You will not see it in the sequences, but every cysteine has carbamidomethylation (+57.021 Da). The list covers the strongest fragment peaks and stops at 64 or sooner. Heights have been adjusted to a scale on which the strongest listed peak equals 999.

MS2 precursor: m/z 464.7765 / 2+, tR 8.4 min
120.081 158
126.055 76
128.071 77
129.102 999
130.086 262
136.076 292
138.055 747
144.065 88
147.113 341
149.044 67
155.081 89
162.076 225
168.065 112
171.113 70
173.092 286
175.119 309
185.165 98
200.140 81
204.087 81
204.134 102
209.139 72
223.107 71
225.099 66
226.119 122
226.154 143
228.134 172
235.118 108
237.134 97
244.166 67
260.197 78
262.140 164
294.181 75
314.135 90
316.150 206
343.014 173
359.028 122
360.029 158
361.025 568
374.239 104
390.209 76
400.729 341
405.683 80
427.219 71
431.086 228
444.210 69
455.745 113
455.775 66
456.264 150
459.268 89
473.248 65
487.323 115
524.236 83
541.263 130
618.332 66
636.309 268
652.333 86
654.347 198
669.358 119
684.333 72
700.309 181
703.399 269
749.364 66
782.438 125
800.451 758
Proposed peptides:
- KPSEQVIK | 0.95
Modifications: none; Formula: C41H73N11O13; Monoisotopic mass: 927.5389 Da; Explained intensity: 40%; Bonds covered: 5 of 7; Observed mass: 927.538 Da; Residues whose order the peaks leave open: S3-E4, Q5-V6
Fragment assignments:
120.081 158 unassigned
126.055 76 unassigned
128.071 77 unassigned
129.102 999 y1-H2O
130.086 262 y1-NH3
136.076 292 unassigned
138.055 747 unassigned
144.065 88 unassigned
147.113 341 y1
149.044 67 unassigned
155.081 89 unassigned
162.076 225 unassigned
168.065 112 unassigned
171.113 70 unassigned
173.092 286 unassigned
175.119 309 unassigned
185.165 98 unassigned
200.140 81 unassigned
204.087 81 unassigned
204.134 102 unassigned
209.139 72 unassigned
223.107 71 unassigned
225.099 66 unassigned
226.119 122 unassigned
226.154 143 b2
228.134 172 unassigned
235.118 108 unassigned
237.134 97 unassigned
244.166 67 y4 2+
260.197 78 y2
262.140 164 unassigned
294.181 75 unassigned
314.135 90 PSE internal
316.150 206 unassigned
343.014 173 unassigned
359.028 122 unassigned
360.029 158 unassigned
361.025 568 unassigned
374.239 104 unassigned
390.209 76 unassigned
400.729 341 y7 2+
405.683 80 unassigned
427.219 71 unassigned
431.086 228 unassigned
444.210 69 SEQV internal
455.745 113 unassigned
455.775 66 parent-H2O 2+
456.264 150 parent-NH3 2+
459.268 89 unassigned
473.248 65 unassigned
487.323 115 y4
524.236 83 unassigned
541.263 130 PSEQV internal
618.332 66 unassigned
636.309 268 unassigned
652.333 86 b6-NH3
654.347 198 PSEQVI internal
669.358 119 b6
684.333 72 unassigned
700.309 181 unassigned
703.399 269 y6
749.364 66 unassigned
782.438 125 b7
800.451 758 y7

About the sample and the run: Recorded for this sample: organism: human gut microbiota; material: fecal microbes (stool). Proteins were proteolysed with trypsin. Instrument: Orbitrap Fusion; fragmentation: HCD.